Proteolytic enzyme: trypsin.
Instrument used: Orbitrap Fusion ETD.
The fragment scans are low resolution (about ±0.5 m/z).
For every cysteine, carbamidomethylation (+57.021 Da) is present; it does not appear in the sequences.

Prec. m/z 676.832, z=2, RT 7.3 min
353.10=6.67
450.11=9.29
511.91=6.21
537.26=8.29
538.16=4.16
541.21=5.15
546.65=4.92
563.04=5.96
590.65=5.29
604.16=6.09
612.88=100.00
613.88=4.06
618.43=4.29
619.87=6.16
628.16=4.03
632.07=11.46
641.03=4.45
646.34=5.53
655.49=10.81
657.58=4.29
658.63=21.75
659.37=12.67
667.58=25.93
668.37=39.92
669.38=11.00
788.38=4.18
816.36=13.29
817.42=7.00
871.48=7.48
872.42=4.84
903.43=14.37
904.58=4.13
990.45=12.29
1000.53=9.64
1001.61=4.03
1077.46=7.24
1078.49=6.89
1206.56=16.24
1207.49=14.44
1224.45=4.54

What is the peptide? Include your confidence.
RQQQQFSSSEK
Estimated confidence: 0.99

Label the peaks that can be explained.
450.11 y4, 537.26 y5, 541.21 b4, 667.58 precursor-H2O^2, 788.38 a6, 816.36 b6, 817.42 b6 isotope, 903.43 b7, 904.58 b7 isotope, 990.45 b8, 1077.46 b9, 1206.56 b10, 1207.49 b10 isotope